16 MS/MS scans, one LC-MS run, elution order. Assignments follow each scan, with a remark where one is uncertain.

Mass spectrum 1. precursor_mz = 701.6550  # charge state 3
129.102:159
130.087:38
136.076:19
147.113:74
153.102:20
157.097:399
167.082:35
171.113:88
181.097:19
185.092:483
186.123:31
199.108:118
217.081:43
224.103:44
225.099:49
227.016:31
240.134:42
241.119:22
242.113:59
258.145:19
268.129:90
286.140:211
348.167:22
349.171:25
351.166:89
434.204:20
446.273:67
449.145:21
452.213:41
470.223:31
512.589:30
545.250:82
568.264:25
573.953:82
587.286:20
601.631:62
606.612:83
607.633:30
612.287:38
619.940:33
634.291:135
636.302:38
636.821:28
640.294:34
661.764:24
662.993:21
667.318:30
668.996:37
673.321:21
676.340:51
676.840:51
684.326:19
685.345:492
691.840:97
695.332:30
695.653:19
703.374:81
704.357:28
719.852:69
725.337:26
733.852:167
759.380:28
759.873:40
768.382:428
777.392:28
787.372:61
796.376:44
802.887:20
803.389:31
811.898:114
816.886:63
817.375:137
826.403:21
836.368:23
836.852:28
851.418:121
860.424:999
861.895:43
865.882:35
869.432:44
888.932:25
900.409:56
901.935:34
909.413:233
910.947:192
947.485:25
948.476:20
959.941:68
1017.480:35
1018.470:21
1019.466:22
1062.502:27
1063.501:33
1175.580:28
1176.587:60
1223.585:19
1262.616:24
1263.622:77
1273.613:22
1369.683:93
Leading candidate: SPTPSPS(ph)PPRNSDQEGGGKK - high
Identified fragments: 147.113 (y1), 446.273 (y5), 703.374 (y7), 1019.466 (y10), 1175.580 (y11), 636.821 (y12^2), 1369.683 (y13), 685.345 (y13^2), 817.375 (y15^2), 909.413 (y17^2), 606.612 (y17^3), 959.941 (y18^2), 640.294 (y18^3), 185.092 (b2), 286.140 (b3), 470.223 (b5), 129.102 (y1-H2O), 130.087 (y1-NH3), 676.340 (y13-H2O^2), 719.852 (y14-H3PO4^2), 768.382 (y15-H3PO4^2), 811.898 (y16-H3PO4^2), 860.424 (y17-H3PO4^2), 900.409 (y17-H2O^2), 910.947 (y18-H3PO4^2), 167.082 (b2-H2O), 268.129 (b3-H2O), 452.213 (b5-H2O), 636.302 (b7-H3PO4), 865.882 (b18-H3PO4^2), 157.097 (a2), 258.145 (a3), 668.996 (precursor-H3PO4^3), 695.653 (precursor-H2O^3), 171.113 (internal-PT-CO), 181.097 (internal-PT-H2O), 186.123 (internal-GK), 199.108 (internal-PT), 449.145 (internal-PSPS(ph)), 667.318 (internal-PPRNSD), 676.840 (y13-H2O^2 isotope)

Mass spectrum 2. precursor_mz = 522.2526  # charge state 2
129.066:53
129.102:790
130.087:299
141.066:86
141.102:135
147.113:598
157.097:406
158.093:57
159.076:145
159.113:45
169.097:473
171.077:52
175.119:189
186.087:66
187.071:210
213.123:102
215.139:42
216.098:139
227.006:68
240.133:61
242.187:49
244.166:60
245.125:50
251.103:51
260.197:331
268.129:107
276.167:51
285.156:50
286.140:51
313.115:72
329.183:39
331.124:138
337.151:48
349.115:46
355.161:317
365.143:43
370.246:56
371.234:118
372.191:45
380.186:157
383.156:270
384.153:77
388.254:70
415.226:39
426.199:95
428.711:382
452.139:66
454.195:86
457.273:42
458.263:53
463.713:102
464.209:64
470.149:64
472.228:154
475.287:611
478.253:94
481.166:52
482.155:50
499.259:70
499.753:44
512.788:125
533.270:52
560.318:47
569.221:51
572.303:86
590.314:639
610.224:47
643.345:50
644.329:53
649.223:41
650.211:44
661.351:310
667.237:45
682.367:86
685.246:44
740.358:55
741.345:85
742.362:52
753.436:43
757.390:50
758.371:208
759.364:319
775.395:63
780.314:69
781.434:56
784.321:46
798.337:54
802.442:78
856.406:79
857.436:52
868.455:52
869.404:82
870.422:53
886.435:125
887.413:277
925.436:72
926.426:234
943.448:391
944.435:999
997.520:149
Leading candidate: VGEN(-nh3)ADSQIK - medium
Identified fragments: 147.113 (y1), 260.197 (y2), 388.254 (y3), 475.287 (y4), 590.314 (y5), 661.351 (y6), 758.371 (y7), 887.413 (y8), 944.435 (y9), 157.097 (b2), 286.140 (b3), 383.156 (b4), 454.195 (b5), 569.221 (b6), 130.087 (y1-NH3), 242.187 (y2-H2O), 370.246 (y3-H2O), 457.273 (y4-H2O), 458.263 (y4-NH3), 572.303 (y5-H2O), 643.345 (y6-H2O), 644.329 (y6-NH3), 740.358 (y7-H2O), 741.345 (y7-NH3), 869.404 (y8-H2O), 926.426 (y9-H2O), 463.713 (y9-H2O^2), 464.209 (y9-NH3^2), 268.129 (b3-H2O), 365.143 (b4-H2O), 129.102 (a2), 355.161 (a4), 426.199 (a5), 159.076 (internal-GE-CO), 187.071 (internal-GE), 216.098 (internal-SQ), 313.115 (internal-DSQ-H2O), 329.183 (internal-SQI), 331.124 (internal-DSQ)

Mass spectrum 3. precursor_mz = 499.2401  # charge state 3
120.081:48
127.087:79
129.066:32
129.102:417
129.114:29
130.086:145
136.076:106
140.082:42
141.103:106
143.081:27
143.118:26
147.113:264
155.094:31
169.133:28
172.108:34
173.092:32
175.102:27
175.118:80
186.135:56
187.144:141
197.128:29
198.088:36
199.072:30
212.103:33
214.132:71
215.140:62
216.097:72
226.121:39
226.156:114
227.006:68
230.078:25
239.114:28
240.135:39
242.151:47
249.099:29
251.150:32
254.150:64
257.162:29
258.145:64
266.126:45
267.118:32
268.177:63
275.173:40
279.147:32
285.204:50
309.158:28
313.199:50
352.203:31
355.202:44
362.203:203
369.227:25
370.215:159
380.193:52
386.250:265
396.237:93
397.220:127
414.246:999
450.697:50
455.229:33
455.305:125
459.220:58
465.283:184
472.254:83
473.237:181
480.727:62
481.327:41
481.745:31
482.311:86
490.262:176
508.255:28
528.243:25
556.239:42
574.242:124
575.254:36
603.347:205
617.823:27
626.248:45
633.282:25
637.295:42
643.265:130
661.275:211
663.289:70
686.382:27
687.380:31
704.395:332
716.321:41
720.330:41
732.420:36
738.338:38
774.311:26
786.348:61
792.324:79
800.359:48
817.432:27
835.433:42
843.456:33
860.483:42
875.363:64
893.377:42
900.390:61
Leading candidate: (cam)-KGTDDSMTLQSQK - low; K(cam)GTDDSMTLQSQK - very low; KGTD(cam)DSMTLQSQK - very low
The doubt is over which residue is modified.
Identified fragments for the first candidate: 147.113 (y1), 275.173 (y2), 362.203 (y3), 490.262 (y4), 603.347 (y5), 704.395 (y6), 835.433 (y7), 459.220 (b4), 574.242 (b5), 661.275 (b6), 792.324 (b7), 893.377 (b8), 129.102 (y1-H2O), 130.086 (y1-NH3), 257.162 (y2-H2O), 258.145 (y2-NH3), 173.092 (y3-NH3^2), 472.254 (y4-H2O), 473.237 (y4-NH3), 686.382 (y6-H2O), 817.432 (y7-H2O), 226.121 (b2-NH3), 556.239 (b5-H2O), 643.265 (b6-H2O), 774.311 (b7-H2O), 875.363 (b8-H2O), 633.282 (a6)

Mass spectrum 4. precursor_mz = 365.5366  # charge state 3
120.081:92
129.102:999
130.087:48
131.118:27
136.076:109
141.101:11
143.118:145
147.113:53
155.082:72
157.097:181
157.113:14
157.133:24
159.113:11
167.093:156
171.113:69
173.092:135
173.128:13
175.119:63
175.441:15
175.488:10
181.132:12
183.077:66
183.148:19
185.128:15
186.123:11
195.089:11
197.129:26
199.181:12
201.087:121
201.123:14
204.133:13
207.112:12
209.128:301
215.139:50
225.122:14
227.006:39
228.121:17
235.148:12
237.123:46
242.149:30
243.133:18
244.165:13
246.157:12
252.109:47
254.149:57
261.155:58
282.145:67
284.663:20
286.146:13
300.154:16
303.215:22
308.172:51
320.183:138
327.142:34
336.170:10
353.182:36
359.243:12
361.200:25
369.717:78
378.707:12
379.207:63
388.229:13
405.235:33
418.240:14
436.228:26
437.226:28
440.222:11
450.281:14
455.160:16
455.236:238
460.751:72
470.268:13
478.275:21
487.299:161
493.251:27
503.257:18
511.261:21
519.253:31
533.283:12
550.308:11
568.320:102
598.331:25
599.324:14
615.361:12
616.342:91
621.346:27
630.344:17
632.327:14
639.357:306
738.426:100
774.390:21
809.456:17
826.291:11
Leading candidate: GVEAVAIH(cam)GGK - fairly high
Identified fragments: 147.113 (y1), 204.133 (y2), 261.155 (y3), 455.236 (y4), 228.121 (y4^2), 568.320 (y5), 284.663 (y5^2), 639.357 (y6), 320.183 (y6^2), 738.426 (y7), 369.717 (y7^2), 809.456 (y8), 405.235 (y8^2), 157.097 (b2), 130.087 (y1-NH3), 186.123 (y2-H2O), 437.226 (y4-H2O), 361.200 (y7-NH3^2), 460.751 (y9-H2O^2), 129.102 (a2), 143.118 (internal-AV-CO), 157.133 (internal-AI-CO), 171.113 (internal-AV), 173.092 (internal-EA-CO), 183.077 (internal-EA-H2O), 185.128 (internal-AI), 201.087 (internal-EA), 242.149 (internal-AVA), 252.109 (internal-H(cam)G), 282.145 (internal-VEA-H2O), 300.154 (internal-VEA), 308.172 (internal-IH(cam)), 379.207 (internal-AIH(cam)), 436.228 (internal-AIH(cam)G), 478.275 (internal-VAIH(cam))

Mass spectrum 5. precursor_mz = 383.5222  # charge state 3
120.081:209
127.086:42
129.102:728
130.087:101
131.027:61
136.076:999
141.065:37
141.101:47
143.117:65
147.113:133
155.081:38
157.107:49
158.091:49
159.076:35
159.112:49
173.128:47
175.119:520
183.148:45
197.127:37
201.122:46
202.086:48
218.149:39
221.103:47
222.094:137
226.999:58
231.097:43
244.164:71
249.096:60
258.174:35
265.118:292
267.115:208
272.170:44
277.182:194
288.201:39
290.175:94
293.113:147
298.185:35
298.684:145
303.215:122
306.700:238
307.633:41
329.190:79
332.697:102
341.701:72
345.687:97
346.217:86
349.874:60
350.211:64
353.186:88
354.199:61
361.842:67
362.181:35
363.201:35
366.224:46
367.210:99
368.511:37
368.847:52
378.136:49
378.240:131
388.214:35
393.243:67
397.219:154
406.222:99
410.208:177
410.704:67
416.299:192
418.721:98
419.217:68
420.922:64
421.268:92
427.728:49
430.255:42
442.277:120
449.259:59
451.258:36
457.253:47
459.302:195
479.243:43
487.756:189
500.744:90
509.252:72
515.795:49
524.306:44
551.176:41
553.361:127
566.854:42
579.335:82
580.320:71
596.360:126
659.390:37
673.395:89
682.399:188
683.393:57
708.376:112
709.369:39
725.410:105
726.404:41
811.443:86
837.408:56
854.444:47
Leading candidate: MYEEHLK(carb)R - medium; (carb)-MYEEHLKR - very low
The doubt is over which residue is modified.
Identified fragments for the first candidate: 175.119 (y1), 346.217 (y2), 459.302 (y3), 596.360 (y4), 298.684 (y4^2), 725.410 (y5), 363.201 (y5^2), 854.444 (y6), 427.728 (y6^2), 509.252 (y7^2), 157.107 (y1-H2O), 158.091 (y1-NH3), 329.190 (y2-NH3), 442.277 (y3-NH3), 579.335 (y4-NH3), 290.175 (y4-NH3^2), 708.376 (y5-NH3), 354.199 (y5-H2O^2), 837.408 (y6-NH3), 418.721 (y6-H2O^2), 419.217 (y6-NH3^2), 500.744 (y7-NH3^2), 267.115 (a2), 136.076 (immonium Y)

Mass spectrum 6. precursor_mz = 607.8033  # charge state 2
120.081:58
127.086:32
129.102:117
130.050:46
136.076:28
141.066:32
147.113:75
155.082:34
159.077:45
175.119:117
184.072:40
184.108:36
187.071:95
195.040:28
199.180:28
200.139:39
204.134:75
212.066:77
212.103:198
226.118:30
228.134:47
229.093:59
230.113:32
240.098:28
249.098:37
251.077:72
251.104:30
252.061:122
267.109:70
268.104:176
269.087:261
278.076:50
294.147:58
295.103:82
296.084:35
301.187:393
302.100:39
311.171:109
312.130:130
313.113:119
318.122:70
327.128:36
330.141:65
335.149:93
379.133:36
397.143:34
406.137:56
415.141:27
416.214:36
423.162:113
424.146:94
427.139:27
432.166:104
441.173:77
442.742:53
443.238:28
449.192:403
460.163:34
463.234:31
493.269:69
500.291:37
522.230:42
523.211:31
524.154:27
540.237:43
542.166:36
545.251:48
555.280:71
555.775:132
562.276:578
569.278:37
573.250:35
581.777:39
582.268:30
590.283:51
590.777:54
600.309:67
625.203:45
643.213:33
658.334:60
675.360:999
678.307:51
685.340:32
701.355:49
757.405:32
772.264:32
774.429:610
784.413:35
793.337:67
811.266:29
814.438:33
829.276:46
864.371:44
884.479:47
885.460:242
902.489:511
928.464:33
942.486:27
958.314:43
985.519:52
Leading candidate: NN(-nh3)TQVLINC(cam)R - very low; N(-nh3)NTQVLINC(cam)R - very low
The doubt is over which residue is modified.
Identified fragments for the first candidate: 175.119 (y1), 335.149 (y2), 449.192 (y3), 562.276 (y4), 675.360 (y5), 774.429 (y6), 902.489 (y7), 212.066 (b2), 313.113 (b3), 441.173 (b4), 540.237 (b5), 318.122 (y2-NH3), 432.166 (y3-NH3), 545.251 (y4-NH3), 658.334 (y5-NH3), 757.405 (y6-NH3), 885.460 (y7-NH3), 443.238 (y7-NH3^2), 985.519 (y8-H2O), 493.269 (y8-H2O^2), 195.040 (b2-NH3), 295.103 (b3-H2O), 296.084 (b3-NH3), 423.162 (b4-H2O), 424.146 (b4-NH3), 522.230 (b5-H2O), 523.211 (b5-NH3), 184.072 (a2), 200.139 (internal-QV-CO), 212.103 (internal-TQ-H2O), 228.134 (internal-QV), 230.113 (internal-TQ), 327.128 (internal-N(-nh3)TQ)

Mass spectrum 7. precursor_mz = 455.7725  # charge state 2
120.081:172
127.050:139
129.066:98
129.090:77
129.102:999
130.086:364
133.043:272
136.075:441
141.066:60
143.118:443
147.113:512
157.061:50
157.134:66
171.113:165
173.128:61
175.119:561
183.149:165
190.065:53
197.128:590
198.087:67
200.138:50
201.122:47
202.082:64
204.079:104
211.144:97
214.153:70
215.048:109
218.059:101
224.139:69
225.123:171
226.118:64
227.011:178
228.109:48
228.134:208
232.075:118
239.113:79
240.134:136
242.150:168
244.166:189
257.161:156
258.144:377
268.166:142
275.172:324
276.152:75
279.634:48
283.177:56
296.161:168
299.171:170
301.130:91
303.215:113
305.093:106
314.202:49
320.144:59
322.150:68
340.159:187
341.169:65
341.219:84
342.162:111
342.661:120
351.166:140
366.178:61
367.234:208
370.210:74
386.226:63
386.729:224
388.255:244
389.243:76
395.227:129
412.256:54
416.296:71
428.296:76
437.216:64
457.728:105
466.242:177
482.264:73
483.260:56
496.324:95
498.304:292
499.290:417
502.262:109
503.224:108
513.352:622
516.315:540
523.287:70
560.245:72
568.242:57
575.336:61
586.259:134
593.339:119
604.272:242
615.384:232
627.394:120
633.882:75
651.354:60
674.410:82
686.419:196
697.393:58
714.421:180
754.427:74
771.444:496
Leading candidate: (pyro)-ELAVQIQK - medium
Identified fragments: 147.113 (y1), 275.172 (y2), 388.255 (y3), 516.315 (y4), 615.384 (y5), 686.419 (y6), 225.123 (b2), 296.161 (b3), 395.227 (b4), 523.287 (b5), 129.102 (y1-H2O), 130.086 (y1-NH3), 257.161 (y2-H2O), 258.144 (y2-NH3), 498.304 (y4-H2O), 499.290 (y4-NH3), 197.128 (a2), 268.166 (a3), 367.234 (a4), 299.171 (internal-AVQ), 341.219 (internal-VQI), 370.210 (internal-QIQ), 412.256 (internal-LAVQ)

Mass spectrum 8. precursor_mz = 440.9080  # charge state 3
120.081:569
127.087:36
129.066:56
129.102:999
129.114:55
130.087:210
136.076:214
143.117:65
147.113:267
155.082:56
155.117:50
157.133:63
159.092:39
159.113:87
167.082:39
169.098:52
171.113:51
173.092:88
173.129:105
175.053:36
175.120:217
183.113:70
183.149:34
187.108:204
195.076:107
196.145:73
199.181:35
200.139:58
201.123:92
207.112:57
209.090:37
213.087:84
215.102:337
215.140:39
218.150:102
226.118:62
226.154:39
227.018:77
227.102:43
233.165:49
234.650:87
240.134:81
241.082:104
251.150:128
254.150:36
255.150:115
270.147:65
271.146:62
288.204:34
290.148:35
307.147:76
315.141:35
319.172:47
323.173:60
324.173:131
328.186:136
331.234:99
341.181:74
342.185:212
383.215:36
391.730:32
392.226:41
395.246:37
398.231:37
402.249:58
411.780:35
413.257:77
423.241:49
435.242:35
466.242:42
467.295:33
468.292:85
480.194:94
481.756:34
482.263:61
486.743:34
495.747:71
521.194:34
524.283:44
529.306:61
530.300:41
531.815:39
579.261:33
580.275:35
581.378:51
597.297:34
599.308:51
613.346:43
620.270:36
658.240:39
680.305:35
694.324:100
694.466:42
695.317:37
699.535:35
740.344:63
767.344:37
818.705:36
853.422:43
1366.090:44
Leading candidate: EEEE(-h2o)KLLHLAK - medium; EEE(-h2o)EKLLHLAK - very low
The doubt is over which residue is modified.
Identified fragments for the first candidate: 147.113 (y1), 218.150 (y2), 331.234 (y3), 468.292 (y4), 234.650 (y4^2), 581.378 (y5), 694.466 (y6), 411.780 (y7^2), 467.295 (y8^2), 531.815 (y9^2), 740.344 (b6), 853.422 (b7), 495.747 (b8^2), 129.102 (y1-H2O), 130.087 (y1-NH3), 200.139 (y2-H2O), 201.123 (y2-NH3), 241.082 (b2-H2O), 486.743 (b8-H2O^2)

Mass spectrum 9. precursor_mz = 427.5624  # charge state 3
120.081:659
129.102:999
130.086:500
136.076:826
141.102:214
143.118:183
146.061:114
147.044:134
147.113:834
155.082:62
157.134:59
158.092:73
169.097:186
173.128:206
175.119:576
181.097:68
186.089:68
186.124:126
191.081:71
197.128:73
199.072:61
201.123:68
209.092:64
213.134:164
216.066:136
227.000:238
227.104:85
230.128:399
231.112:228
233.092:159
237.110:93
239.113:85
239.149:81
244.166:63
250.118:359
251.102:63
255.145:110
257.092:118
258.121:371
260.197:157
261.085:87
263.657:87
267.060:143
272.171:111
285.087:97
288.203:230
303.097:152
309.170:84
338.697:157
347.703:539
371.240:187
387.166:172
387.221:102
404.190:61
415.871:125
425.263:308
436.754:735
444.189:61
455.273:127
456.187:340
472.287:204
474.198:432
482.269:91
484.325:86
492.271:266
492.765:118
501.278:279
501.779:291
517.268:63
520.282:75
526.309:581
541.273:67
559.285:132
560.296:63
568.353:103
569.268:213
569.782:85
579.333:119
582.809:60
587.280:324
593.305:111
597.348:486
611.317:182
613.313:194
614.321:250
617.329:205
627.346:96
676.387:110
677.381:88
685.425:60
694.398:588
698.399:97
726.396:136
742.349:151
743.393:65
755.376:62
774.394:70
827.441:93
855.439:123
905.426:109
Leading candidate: QFE(-h2o)SLPATHIR - low; QFES(-h2o)LPATHIR - low
The doubt is over which residue is modified.
Identified fragments for the first candidate: 175.119 (y1), 288.203 (y2), 425.263 (y3), 213.134 (y3^2), 526.309 (y4), 263.657 (y4^2), 597.348 (y5), 694.398 (y6), 347.703 (y6^2), 387.166 (b3), 474.198 (b4), 587.280 (b5), 755.376 (b7), 158.092 (y1-NH3), 255.145 (y4-NH3^2), 579.333 (y5-H2O), 676.387 (y6-H2O), 338.697 (y6-H2O^2), 258.121 (b2-H2O), 456.187 (b4-H2O), 569.268 (b5-H2O), 559.285 (a5), 120.081 (immonium F)

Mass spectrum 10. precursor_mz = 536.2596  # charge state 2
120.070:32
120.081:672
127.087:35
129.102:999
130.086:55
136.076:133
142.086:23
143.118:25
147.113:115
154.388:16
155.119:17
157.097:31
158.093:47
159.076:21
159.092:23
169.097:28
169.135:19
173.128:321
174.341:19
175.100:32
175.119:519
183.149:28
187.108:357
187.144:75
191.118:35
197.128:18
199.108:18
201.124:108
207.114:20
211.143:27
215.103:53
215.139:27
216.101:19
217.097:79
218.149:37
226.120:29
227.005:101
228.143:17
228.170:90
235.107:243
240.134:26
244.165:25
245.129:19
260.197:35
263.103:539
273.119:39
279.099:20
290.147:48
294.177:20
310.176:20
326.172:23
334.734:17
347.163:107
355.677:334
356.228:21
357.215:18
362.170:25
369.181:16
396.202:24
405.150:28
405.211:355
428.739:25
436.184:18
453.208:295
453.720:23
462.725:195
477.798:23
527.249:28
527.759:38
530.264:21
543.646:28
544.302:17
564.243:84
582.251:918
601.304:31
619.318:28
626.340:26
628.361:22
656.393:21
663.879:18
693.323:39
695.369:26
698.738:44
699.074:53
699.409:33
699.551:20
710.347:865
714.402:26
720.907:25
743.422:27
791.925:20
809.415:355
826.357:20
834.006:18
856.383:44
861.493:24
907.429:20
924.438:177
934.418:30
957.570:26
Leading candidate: FDVKEYDR - high
Identified fragments: 175.119 (y1), 290.147 (y2), 453.208 (y3), 582.251 (y4), 710.347 (y5), 355.677 (y5^2), 809.415 (y6), 405.211 (y6^2), 924.438 (y7), 462.725 (y7^2), 263.103 (b2), 362.170 (b3), 158.093 (y1-NH3), 273.119 (y2-NH3), 436.184 (y3-NH3), 564.243 (y4-H2O), 693.323 (y5-NH3), 347.163 (y5-NH3^2), 396.202 (y6-H2O^2), 453.720 (y7-H2O^2), 235.107 (a2), 527.249 (precursor-H2O^2), 187.108 (internal-DV-CO), 215.103 (internal-DV), 228.170 (internal-VK), 279.099 (internal-YD), 357.215 (internal-VKE), 120.081 (immonium F), 136.076 (immonium Y)

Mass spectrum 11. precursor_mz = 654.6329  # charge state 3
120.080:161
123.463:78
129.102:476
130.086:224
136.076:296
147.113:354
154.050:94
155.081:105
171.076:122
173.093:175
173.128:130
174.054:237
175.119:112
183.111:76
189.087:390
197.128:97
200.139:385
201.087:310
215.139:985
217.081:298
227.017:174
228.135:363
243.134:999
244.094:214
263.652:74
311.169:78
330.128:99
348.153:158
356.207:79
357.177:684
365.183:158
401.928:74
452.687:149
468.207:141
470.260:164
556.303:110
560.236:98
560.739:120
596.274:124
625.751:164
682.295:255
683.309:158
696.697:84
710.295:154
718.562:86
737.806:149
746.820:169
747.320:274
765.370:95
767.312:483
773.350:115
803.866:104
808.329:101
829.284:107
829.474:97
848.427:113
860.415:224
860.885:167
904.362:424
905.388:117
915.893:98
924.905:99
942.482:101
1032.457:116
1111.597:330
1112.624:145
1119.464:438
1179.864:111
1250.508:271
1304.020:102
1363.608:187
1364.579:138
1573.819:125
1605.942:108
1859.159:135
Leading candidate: IENLELMSQHGC(cam)NAW(diox)K - fairly high
Identified fragments: 147.113 (y1), 365.183 (y2), 710.295 (y5), 767.312 (y6), 904.362 (y7), 452.687 (y7^2), 1119.464 (y9), 560.236 (y9^2), 1250.508 (y10), 625.751 (y10^2), 1363.608 (y11), 682.295 (y11^2), 746.820 (y12^2), 924.905 (y15^2), 243.134 (b2), 357.177 (b3), 470.260 (b4), 129.102 (y1-H2O), 130.086 (y1-NH3), 348.153 (y2-NH3), 737.806 (y12-H2O^2), 915.893 (y15-H2O^2), 215.139 (a2), 200.139 (internal-NL-CO), 228.135 (internal-NL), 244.094 (internal-EN), 560.739 (y9^2 isotope), 747.320 (y12^2 isotope)

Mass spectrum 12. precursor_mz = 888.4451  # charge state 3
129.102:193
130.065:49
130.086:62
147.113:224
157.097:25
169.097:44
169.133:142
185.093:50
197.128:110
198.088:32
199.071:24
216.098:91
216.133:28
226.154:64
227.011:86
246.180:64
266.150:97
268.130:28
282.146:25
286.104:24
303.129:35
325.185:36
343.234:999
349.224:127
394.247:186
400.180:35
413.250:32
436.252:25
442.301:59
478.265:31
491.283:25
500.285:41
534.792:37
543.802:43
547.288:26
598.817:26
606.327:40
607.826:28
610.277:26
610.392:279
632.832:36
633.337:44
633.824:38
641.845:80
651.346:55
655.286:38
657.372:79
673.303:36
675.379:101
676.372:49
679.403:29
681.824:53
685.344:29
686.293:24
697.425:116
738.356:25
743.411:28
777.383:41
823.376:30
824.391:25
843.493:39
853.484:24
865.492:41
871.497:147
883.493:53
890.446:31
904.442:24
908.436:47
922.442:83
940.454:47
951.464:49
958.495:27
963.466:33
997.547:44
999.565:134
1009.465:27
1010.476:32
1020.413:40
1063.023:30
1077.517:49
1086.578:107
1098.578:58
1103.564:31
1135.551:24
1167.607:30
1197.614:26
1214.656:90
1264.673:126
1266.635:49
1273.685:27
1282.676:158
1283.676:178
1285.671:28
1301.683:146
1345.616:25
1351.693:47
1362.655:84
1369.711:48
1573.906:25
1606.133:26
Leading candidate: KPPAPPSPVQSQSPS(ph)TNWSPAVPVK - low; KPPAPPSPVQSQSPSTNWS(ph)PAVPVK - low
The doubt is over which residue is modified.
Identified fragments for the first candidate: 147.113 (y1), 246.180 (y2), 343.234 (y3), 442.301 (y4), 610.392 (y6), 697.425 (y7), 883.493 (y8), 997.547 (y9), 1098.578 (y10), 1362.655 (y12), 681.824 (y12^2), 1135.551 (y21^2), 226.154 (b2), 394.247 (b4), 675.379 (b7), 871.497 (b9), 436.252 (b9^2), 999.565 (b10), 500.285 (b10^2), 1086.578 (b11), 543.802 (b11^2), 1214.656 (b12), 607.826 (b12^2), 1301.683 (b13), 651.346 (b13^2), 129.102 (y1-H2O), 130.086 (y1-NH3), 679.403 (y7-H2O), 865.492 (y8-H2O), 1167.607 (y11-H3PO4), 1264.673 (y12-H3PO4), 1345.616 (y12-NH3), 632.832 (y12-H3PO4^2), 673.303 (y12-NH3^2), 1351.693 (y13-H3PO4), 824.391 (y15-NH3^2), 657.372 (b7-H2O), 853.484 (b9-H2O), 491.283 (b10-H2O^2), 534.792 (b11-H2O^2), 1197.614 (b12-NH3), 598.817 (b12-H2O^2), 1283.676 (b13-H2O), 1273.685 (a13), 157.097 (internal-PS-CO), 169.097 (internal-PA), 169.133 (internal-PV-CO), 185.093 (internal-PS), 197.128 (internal-PV), 198.088 (internal-QS-H2O), 216.098 (internal-QS), 266.150 (internal-PPA), 282.146 (internal-PPS), 303.129 (internal-SQS), 325.185 (internal-PVQ), 400.180 (internal-SQSP), 478.265 (internal-PPSPV), 547.288 (internal-PPAPPS), 606.327 (internal-PPSPVQ), 633.337 (y12-H3PO4^2 isotope)

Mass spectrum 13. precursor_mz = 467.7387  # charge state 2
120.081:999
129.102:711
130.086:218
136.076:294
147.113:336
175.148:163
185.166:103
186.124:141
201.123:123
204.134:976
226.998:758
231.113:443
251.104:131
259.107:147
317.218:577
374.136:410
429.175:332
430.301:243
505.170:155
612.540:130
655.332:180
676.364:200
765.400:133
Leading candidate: (pyro)-EFDMILGK - medium
Identified fragments: 147.113 (y1), 204.134 (y2), 317.218 (y3), 430.301 (y4), 676.364 (y6), 259.107 (b2), 374.136 (b3), 505.170 (b4), 129.102 (y1-H2O), 130.086 (y1-NH3), 186.124 (y2-H2O), 231.113 (a2), 120.081 (immonium F)

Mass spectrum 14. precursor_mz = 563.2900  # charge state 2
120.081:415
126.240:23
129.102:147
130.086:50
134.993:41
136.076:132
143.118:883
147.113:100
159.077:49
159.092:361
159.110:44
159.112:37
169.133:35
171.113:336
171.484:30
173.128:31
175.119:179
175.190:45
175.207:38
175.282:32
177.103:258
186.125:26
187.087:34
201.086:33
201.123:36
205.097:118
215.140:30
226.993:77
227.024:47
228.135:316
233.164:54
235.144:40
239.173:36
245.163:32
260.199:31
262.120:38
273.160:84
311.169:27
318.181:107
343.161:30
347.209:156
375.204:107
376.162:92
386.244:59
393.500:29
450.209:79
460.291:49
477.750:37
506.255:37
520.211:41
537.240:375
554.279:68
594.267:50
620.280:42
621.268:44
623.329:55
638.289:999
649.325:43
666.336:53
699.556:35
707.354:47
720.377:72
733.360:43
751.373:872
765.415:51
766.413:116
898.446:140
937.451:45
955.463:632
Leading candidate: GIGFLTSGW(diox)R - fairly high
Identified fragments: 175.119 (y1), 450.209 (y3), 537.240 (y4), 638.289 (y5), 751.373 (y6), 898.446 (y7), 955.463 (y8), 171.113 (b2), 228.135 (b3), 375.204 (b4), 376.162 (y2-NH3), 520.211 (y4-NH3), 620.280 (y5-H2O), 621.268 (y5-NH3), 733.360 (y6-H2O), 937.451 (y8-H2O), 143.118 (a2), 347.209 (a4), 554.279 (precursor-H2O^2), 177.103 (internal-GF-CO), 205.097 (internal-GF), 215.140 (internal-LT), 318.181 (internal-IGF), 120.081 (immonium F), 159.092 (immonium W)

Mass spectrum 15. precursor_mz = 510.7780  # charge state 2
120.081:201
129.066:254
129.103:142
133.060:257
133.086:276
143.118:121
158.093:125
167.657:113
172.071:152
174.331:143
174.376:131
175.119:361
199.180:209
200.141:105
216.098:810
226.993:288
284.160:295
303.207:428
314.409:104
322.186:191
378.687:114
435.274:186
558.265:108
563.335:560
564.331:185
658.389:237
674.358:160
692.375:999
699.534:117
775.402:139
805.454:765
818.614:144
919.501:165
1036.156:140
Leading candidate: TNIEQIFR - high
Identified fragments: 175.119 (y1), 322.186 (y2), 435.274 (y3), 563.335 (y4), 692.375 (y5), 805.454 (y6), 919.501 (y7), 216.098 (b2), 158.093 (y1-NH3), 674.358 (y5-H2O), 120.081 (immonium F)

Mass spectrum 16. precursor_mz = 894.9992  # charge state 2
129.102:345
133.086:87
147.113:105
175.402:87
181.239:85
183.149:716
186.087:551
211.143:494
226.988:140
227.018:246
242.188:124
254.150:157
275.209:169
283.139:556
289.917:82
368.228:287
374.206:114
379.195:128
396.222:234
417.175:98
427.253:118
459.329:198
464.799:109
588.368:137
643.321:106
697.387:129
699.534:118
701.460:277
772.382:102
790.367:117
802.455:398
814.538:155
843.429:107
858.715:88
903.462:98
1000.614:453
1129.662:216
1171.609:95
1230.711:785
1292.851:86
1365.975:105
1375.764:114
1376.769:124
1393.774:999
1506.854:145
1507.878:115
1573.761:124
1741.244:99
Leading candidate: ANPLYTEWILEAIKK - high
Identified fragments: 147.113 (y1), 275.209 (y2), 459.329 (y4), 588.368 (y5), 701.460 (y6), 814.538 (y7), 1000.614 (y8), 1129.662 (y9), 1230.711 (y10), 1393.774 (y11), 697.387 (y11^2), 1506.854 (y12), 802.455 (y13^2), 186.087 (b2), 283.139 (b3), 396.222 (b4), 129.102 (y1-H2O), 1375.764 (y11-H2O), 379.195 (b4-NH3), 368.228 (a4), 183.149 (internal-PL-CO), 211.143 (internal-PL), 242.188 (internal-IK), 374.206 (internal-PLY), 417.175 (internal-TEW), 427.253 (internal-ILEA), 1376.769 (y11-H2O isotope)

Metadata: The sample was taken from Homo sapiens. The proteins were cleaved with trypsin. Mass spectrometer Orbitrap Exploris 480, fragmentation HCD.